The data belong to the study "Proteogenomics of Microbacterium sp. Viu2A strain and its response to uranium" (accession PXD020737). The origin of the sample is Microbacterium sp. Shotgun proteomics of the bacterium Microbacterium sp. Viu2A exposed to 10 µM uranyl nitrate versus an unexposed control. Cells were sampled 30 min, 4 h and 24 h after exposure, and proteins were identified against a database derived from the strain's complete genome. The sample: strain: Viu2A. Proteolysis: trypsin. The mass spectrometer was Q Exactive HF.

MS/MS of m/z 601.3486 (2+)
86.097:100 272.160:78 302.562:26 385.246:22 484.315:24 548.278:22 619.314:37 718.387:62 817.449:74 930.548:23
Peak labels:
548.278  y6
619.314  y7 +A
718.387  y8 +V
817.449  y9 +V
930.548  y10 +I
272.160  b3 +SAI
385.246  b4 +I
484.315  b5 +V
86.097  imm. L/I
Call: SAIIVVAAGSGTR (0.90)
Modified residues: none
Calculated mass: 1200.6826 Da
Precursor error: +0.0 ppm
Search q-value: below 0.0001